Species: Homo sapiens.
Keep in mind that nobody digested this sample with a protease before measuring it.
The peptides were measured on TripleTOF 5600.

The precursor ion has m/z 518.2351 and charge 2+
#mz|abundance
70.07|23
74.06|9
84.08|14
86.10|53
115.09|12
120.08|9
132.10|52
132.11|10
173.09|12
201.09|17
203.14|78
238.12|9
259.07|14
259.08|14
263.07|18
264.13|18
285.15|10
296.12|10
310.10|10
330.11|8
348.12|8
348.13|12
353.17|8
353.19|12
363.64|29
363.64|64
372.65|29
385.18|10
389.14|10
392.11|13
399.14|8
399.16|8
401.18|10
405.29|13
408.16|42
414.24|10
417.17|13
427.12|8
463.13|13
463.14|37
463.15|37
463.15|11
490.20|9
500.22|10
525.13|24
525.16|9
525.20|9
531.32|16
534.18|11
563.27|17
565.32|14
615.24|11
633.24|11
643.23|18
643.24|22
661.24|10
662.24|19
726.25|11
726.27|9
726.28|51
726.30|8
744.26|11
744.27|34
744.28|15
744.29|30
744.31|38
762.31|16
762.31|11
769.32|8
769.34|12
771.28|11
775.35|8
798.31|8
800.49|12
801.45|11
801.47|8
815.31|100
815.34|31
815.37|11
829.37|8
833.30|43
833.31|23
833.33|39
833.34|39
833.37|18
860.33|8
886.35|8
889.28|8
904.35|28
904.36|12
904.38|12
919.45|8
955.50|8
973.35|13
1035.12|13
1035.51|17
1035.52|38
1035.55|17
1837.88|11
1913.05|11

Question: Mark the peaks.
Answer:
  132.10 y1
  203.14 y2
  201.09 b2
  348.12 b3
  463.15 b4
  661.24 b6
  762.31 b7
  833.34 b8
  904.36 b9
  330.11 b3-18
  399.14 b4-64
  643.24 b6-18
  744.29 b7-18
  815.31 b8-18
  886.35 b9-18
  173.09 a2
  392.11 int EM(ox)D
  70.07 imm P
  86.10 imm L/I

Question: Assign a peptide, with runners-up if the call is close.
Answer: AEM(ox)DPTTAAL
Conf.: confident, 99%

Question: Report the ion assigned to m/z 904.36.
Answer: The peak at m/z 904.36 is assigned to b9, which represents the first 9 residues (AEMDPTTAA), charge 1+.